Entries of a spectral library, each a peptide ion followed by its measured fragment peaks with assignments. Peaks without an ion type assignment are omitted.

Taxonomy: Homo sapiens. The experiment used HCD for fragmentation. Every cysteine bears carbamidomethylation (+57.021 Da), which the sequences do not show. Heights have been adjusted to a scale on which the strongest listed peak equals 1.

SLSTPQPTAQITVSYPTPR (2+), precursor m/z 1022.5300
173.128: 0.15 a2
175.118: 0.04 y1
198.123: 0.05 int. PQ-CO
201.122: 0.16 b2
226.117: 0.43 int. PQ
270.144: 0.10 b3-H2O
272.169: 0.05 y2
327.165: 0.03 int. TPQ
371.190: 0.19 b4-H2O
470.270: 0.20 y4
633.329: 0.11 y5
715.880: 0.28 y13 2+
720.365: 0.25 y6
819.429: 0.05 y7
819.925: 0.11 y15-NH3 2+
828.432: 0.44 y15 2+
878.956: 0.09 y16 2+
920.478: 0.21 y8
1033.555: 0.12 y9
1161.625: 0.19 y10
1232.662: 0.13 y11
1430.758: 1.00 y13
1655.846: 0.28 y15
Match probability: 0.90

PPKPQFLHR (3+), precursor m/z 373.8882
110.073: 0.04 Imm-H
120.082: 0.05 Imm-F
175.120: 0.20 y1
195.114: 0.03 b2
226.122: 0.07 int. PQ
226.157: 0.29 int. PK
266.151: 0.01 b5-NH3 2+
286.671: 0.01 y4 2+
294.169: 0.02 y2-H2O
295.153: 0.02 y2-NH3
312.180: 0.17 y2
323.211: 0.03 b3
339.687: 0.02 b6-NH3 2+
341.539: 0.02 y8 3+
341.871: 0.02 y8 3+ iso1
348.200: 0.01 b6 2+
368.214: 0.04 precursor-NH3 3+
399.228: 0.36 y6 2+
425.265: 0.15 y3
454.765: 0.01 y7-NH3 2+
463.275: 0.11 y7 2+
473.274: 0.02 b8 2+
486.273: 0.01 int. PQFL
503.294: 0.02 y8-NH3 2+
511.803: 0.30 y8 2+
548.323: 0.02 b5
572.336: 0.19 y4
623.334: 0.02 int. PQFLH
695.395: 0.02 b6
700.393: 0.07 y5
780.419: 0.06 y6-NH3
797.447: 1.00 y6
Match probability: 0.99

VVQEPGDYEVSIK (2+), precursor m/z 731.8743
101.071: 0.25 Imm-Q
102.055: 0.07 Imm-E
129.102: 0.08 y1-H2O
130.086: 0.04 y1-NH3
136.076: 0.09 Imm-Y
147.113: 0.08 y1
171.149: 0.37 a2
199.144: 0.21 b2
201.123: 0.06 int. SI
228.135: 0.12 int. VQ
229.118: 0.07 int. EV
230.113: 0.14 int. QE-CO
240.097: 0.09 int. QE-H2O
258.108: 0.31 int. QE
270.108: 0.15 int. PGD
309.195: 0.04 b3-H2O
327.202: 0.25 b3
347.229: 0.09 y3
357.175: 0.06 int. VQE
446.297: 0.09 y4
456.243: 0.04 b4
504.256: 0.32 y9 2+
562.214: 0.09 int. PGDYE
575.338: 0.05 y5
623.802: 0.16 y11-H2O 2+
661.282: 0.09 int. PGDYEV
738.408: 0.09 y6
910.450: 0.08 y8
989.481: 0.04 y9-H2O
990.468: 0.05 y9-NH3
1007.504: 1.00 y9
1118.540: 0.10 y10-H2O
1136.543: 0.15 y10
1247.578: 0.11 y11-NH3
1264.598: 0.06 y11
Match probability: 0.99